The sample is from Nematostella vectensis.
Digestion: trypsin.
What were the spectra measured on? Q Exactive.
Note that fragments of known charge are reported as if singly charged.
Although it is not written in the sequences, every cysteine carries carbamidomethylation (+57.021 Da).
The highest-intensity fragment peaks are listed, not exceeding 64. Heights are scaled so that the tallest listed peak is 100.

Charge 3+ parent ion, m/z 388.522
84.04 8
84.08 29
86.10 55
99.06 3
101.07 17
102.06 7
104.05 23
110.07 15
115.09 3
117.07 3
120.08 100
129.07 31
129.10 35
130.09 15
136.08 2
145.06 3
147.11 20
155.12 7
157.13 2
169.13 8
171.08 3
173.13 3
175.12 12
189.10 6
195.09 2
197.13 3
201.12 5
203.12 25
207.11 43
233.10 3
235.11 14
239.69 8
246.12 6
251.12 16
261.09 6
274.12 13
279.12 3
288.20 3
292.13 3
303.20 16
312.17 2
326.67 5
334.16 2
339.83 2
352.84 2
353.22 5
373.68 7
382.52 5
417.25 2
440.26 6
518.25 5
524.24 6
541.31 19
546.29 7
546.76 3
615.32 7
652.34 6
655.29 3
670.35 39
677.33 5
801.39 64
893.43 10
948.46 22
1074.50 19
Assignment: AGSFMETHGVK, confident
Modified residues: none; Share of listed intensity explained: 73%; Bond coverage: 9 of 10; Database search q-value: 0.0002; From protein: thioredoxin-disulfide reductase (NADPH) (NEMVEDRAFT_v1g188544, A7SDH7); Precursor neutral mass: 1162.544 Da; Stretches of unproven order: G9-V10
Annotated peaks:
| m/z | ion |
|---|---|
| 147.11 | y1 |
| 303.20 | y3 |
| 440.26 | y4 |
| 541.31 | y5 |
| 670.35 | y6 |
| 801.39 | y7 |
| 948.46 | y8 |
| 518.25 | y9^2+ |
| 546.76 | y10^2+ |
| 129.07 | b2 |
| 129.10 | y1-H2O |
| 130.09 | y1-NH3 |
| 652.34 | y6-H2O |
| 326.67 | y6-H2O^2+ |
| 1074.50 | y10-H2O |
| 101.07 | a2 |
| 382.52 | precursor-H2O^3+ |
| 117.07 | internal-GS-CO |
| 145.06 | internal-GS |
| 195.09 | internal-HG |
| 207.11 | internal-SF-CO |
| 233.10 | internal-ME-CO |
| 235.11 | internal-SF |
| 251.12 | internal-FM-CO |
| 261.09 | internal-ME |
| 279.12 | internal-FM |
| 84.04 | immonium E-H2O |
| 84.08 | immonium K-NH3 |
| 102.06 | immonium E |
| 104.05 | immonium M |
| 110.07 | immonium H |
| 120.08 | immonium F |